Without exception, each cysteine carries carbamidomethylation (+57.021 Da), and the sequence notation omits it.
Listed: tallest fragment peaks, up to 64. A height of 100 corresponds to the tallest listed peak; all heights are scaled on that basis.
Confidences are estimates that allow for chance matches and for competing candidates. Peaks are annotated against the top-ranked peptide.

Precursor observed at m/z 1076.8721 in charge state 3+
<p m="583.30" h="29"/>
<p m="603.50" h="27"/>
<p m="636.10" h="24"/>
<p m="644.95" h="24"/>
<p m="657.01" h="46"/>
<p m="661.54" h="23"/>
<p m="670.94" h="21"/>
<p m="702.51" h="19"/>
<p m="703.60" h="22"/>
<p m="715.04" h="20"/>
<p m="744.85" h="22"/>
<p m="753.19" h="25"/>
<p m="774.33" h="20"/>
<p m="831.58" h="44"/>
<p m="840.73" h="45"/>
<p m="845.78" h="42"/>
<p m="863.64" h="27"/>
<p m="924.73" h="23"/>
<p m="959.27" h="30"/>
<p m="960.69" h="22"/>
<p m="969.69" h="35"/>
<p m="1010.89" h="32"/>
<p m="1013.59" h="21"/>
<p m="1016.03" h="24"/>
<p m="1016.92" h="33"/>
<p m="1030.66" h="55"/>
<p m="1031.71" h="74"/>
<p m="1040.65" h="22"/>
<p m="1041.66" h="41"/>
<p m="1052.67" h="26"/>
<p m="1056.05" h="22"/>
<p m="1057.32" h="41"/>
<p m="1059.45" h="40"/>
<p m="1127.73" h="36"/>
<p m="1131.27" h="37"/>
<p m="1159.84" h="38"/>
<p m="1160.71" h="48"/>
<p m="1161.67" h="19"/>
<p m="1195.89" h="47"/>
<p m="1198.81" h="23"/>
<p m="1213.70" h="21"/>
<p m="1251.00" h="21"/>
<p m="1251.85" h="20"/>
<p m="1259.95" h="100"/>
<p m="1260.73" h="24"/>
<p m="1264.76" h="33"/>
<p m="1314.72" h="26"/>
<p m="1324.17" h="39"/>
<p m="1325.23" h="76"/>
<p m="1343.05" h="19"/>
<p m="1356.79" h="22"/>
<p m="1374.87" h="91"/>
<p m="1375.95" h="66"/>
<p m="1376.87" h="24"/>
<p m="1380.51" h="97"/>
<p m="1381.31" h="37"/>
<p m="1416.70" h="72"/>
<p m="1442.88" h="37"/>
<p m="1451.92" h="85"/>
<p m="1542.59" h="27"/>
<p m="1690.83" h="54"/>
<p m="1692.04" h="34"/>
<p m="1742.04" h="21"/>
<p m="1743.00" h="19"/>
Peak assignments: 603.50 = y5, 702.51 = y6 +V, 831.58 = y7 +E, 1030.66 = y9 +AQ, 1159.84 = y10 +E, 1374.87 = y12 +SQ, 845.78 = y15^2+ +SDI, 959.27 = y17^2+ +NL, 1016.03 = y18^2+ +N, 1259.95 = y23^2+, 1380.51 = y25^2+ +IK, 1010.89 = y28^3+ +QAA, 969.69 = b9, 1040.65 = b10 +A, 1127.73 = b11 +S, 1198.81 = b12 +A, 657.01 = b13^2+ +N, 1742.04 = b17, 1013.59 = y9-NH3, 1356.79 = y12-H2O, 1375.95 = y12 M+1, 1743.00 = b17 M+1
Leading candidate: AQQAAIKEEASANNLSDISQEAQEVQEAKK 0.99
Calculated monoisotopic mass: 3227.5906 Da | Intensity explained: 39% | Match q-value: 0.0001 | Protein match: Uncharacterized protein (NWMN_1631, A0A0H3KH29) | Species: Staphylococcus aureus | Neutral mass: 3227.594 Da | Order not shown by the fragments: A1-Q2, Q3-A5, I6-K7, N14-L15, S16-D17, S19-Q20, A22-Q23, Q26-K30

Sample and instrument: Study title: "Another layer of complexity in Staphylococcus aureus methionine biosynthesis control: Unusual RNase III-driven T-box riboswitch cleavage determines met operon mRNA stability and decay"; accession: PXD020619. The biological source of the sample is Staphylococcus aureus subsp. aureus str. Newman. Protein digestion was performed with trypsin. Ions fragmented via CID. Fragment tolerance: 0.5 m/z.